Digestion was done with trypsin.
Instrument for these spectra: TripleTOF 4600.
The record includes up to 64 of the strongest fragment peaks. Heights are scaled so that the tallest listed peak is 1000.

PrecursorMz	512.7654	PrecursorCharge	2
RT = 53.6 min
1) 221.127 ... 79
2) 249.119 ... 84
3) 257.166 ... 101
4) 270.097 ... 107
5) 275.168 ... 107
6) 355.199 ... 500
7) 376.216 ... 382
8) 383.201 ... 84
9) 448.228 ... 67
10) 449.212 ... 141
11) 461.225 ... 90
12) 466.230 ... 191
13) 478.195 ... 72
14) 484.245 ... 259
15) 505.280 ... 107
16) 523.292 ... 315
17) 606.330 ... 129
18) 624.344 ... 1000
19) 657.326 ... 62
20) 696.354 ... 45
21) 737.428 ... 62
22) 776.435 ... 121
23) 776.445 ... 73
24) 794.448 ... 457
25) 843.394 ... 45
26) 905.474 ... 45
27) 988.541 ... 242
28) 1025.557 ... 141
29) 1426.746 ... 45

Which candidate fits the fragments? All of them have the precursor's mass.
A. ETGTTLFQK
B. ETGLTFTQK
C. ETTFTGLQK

ETGLTFTQK (B).

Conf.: probable, 90%
Fragment ions: 275.168 y2, 376.216 y3, 523.292 y4, 624.344 y5, 737.428 y6, 794.448 y7, 505.280 y4-H2O, 606.330 y5-H2O, 776.435 y7-H2O, 383.201 b4-H2O, 484.245 b5-H2O